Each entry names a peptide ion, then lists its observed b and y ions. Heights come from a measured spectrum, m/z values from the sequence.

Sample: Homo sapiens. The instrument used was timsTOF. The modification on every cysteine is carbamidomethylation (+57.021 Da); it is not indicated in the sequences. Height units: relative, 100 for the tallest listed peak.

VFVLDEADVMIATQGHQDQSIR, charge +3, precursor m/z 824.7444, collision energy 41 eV
247.144 43 b2
288.203 20 y2
346.213 100 b3
375.235 49 y3
442.223 23 y7^2+
459.297 21 b4
470.733 26 y8^2+
503.294 45 y4
534.763 25 y9^2+
574.324 32 b5
585.286 30 y10^2+
618.321 38 y5
620.805 20 y11^2+
677.347 23 y12^2+
703.366 18 b6
742.867 46 y13^2+
746.379 17 y6
774.403 6 b7
792.402 82 y14^2+
849.915 18 y15^2+
883.438 37 y7
885.434 15 y16^2+
889.430 31 b8
940.460 43 y8
949.955 28 y17^2+
988.499 7 b9
1007.468 56 y18^2+
1049.499 6 b19^2+
1064.010 82 y19^2+
1068.518 37 y9
1113.545 35 y20^2+
1169.566 42 y10
1187.079 22 y21^2+
1240.603 17 y11
1353.687 6 y12
1484.727 7 y13
1583.796 12 y14

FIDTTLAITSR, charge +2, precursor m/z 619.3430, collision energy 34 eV
261.160 13 b2
363.199 27 y3
376.187 21 b3
476.283 26 y4
477.234 9 b4
547.320 68 y5
578.282 11 b5
660.404 63 y6
691.366 11 b6
761.452 45 y7
762.403 9 b7
862.499 38 y8
976.535 7 b9
977.526 100 y9
1063.567 21 b10
1090.610 16 y10

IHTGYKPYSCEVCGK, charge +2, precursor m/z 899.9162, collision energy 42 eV
352.198 100 b3
364.165 55 y3
463.233 88 y4
572.283 86 b5
700.378 62 b6
839.339 49 y7
1002.402 27 y8
1099.455 55 y9

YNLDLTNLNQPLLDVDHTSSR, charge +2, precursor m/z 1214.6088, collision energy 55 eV
506.225 98 b4
587.290 86 y5
702.317 62 y6
720.356 83 b6
801.385 58 y7
916.412 100 y8
947.483 76 b8
1239.633 56 y11

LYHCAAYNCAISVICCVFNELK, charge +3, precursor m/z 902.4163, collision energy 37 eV
497.216 51 b8^2+
503.282 60 y4
577.231 79 b9^2+
612.750 100 b10^2+
641.320 78 y10^2+
716.318 54 b6
762.342 49 b13^2+
818.884 35 b14^2+
879.382 32 b7
909.450 38 y7
993.425 65 b8
1069.480 44 y8
1153.455 34 b9
1281.633 19 y10